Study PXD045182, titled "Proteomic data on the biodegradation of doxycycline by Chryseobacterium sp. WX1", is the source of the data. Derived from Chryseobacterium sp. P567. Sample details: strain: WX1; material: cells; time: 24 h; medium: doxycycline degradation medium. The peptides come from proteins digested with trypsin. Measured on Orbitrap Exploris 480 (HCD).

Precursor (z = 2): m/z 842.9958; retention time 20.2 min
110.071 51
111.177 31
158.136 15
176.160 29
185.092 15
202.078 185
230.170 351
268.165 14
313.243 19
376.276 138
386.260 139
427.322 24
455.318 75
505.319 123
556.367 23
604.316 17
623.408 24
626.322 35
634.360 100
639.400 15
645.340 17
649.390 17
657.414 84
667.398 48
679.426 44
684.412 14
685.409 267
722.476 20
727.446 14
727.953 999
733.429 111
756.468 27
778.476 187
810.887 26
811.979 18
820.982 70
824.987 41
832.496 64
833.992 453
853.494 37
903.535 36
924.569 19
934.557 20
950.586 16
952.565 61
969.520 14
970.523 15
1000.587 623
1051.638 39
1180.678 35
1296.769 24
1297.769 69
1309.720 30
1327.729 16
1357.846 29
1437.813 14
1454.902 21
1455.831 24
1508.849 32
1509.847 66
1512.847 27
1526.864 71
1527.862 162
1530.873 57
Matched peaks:
m/z 230.17: tag ion
m/z 268.17: internal-PVA
m/z 376.28: y1
m/z 427.32: internal-PK[+229.1629]-CO
m/z 455.32: internal-PK[+229.1629]
m/z 505.32: y2
m/z 556.37: internal-TPK[+229.1629]
m/z 634.36: y3
m/z 657.41: a4
m/z 667.40: b4-H2O
m/z 679.43: y8++
m/z 685.41: b4
m/z 722.48: internal-PK[+229.1629]PVA
m/z 727.95: y9++
m/z 733.43: y4
m/z 778.48: y10++
m/z 833.99: precursor-H2O++
m/z 903.54: y6
m/z 924.57: a7
m/z 934.56: b7-H2O
m/z 952.57: b7
m/z 1000.59: y7
m/z 1051.64: b8
m/z 1180.68: b9
m/z 1309.72: b10
m/z 1357.85: y8
m/z 1454.90: y9
Proposed peptide: ETPK[+229.1629]PVAVEEK[+229.1629]
Probability correct: 65%
Next best: ETPK[+229.1629]PVVAEEK[+229.1629] 10%; something unlisted 25%
These differ by one swap of neighbours.
Precursor neutral mass: 1683.977 Da